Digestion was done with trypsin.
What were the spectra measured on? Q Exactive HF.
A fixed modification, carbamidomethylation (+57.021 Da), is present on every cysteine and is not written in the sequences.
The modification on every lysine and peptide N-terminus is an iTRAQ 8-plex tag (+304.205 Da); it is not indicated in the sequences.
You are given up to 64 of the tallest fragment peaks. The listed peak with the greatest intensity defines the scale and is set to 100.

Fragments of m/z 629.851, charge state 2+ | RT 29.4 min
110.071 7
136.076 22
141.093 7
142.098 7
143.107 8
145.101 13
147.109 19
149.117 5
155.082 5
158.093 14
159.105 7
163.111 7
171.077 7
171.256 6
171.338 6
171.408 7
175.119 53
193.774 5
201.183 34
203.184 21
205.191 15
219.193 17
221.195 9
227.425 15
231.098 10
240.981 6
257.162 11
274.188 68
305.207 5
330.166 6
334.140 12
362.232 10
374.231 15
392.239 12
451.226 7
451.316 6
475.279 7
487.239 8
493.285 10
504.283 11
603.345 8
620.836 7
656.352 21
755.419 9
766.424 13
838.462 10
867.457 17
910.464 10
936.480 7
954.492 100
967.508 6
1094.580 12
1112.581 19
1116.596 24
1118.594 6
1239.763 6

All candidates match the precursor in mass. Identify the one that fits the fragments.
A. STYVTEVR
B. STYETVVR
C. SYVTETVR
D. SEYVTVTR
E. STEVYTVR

It's A: STYVTEVR. Tally of matched b and y ions: 10 for A, 8 for B, 6 for C, 3 for D and 6 for E.

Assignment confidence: secure, 99%
Fragment matches:
ion	m/z
y2	274.188
y1	175.119
imm Y	136.076
b3	656.352
y7	867.457
y1-NH3	158.093
y6	766.424
b1	392.239
y2-NH3	257.162
y4	504.283
b5-H2O	838.462
b2	493.285
b4	755.419
y5	603.345
precursor-H2O++	620.836
b2-H2O	475.279
internal VTE	330.166
b6-H2O	967.508